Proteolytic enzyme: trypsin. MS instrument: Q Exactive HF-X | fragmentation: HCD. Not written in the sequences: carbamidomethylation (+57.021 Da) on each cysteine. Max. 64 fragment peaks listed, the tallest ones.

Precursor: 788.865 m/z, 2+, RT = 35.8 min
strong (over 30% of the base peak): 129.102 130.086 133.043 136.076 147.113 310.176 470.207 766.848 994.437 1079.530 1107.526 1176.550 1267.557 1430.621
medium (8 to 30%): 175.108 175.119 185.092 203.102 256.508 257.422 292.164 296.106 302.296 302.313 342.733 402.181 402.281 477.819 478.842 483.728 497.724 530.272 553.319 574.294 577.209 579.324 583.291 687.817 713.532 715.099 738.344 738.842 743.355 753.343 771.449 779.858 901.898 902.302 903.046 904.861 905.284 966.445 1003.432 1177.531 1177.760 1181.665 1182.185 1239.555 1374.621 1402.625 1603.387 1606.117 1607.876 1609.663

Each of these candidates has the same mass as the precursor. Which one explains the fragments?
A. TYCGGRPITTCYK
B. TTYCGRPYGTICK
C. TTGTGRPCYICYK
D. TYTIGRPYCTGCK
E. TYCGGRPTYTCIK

Pick C, TTGTGRPCYICYK.

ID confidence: 99%
Fragment annotation: 129.102 = y1-H2O; 130.086 = y1-NH3; 133.043 = Imm-C(cam); 136.076 = Imm-Y; 147.113 = y1; 175.108 = a2; 185.092 = b2-H2O; 203.102 = b2; 292.164 = y2-H2O; 310.176 = y2; 470.207 = y3; 497.724 = b9++; 574.294 = b6; 583.291 = y4; 687.817 = y11++; 738.344 = y12++; 738.842 = y12++ M+1; 779.858 = precursor-H2O++; 966.445 = a9; 994.437 = b9; 1003.432 = y7; 1079.530 = a10; 1107.526 = b10; 1239.555 = a11; 1267.557 = b11; 1374.621 = y11; 1402.625 = a12; 1430.621 = b12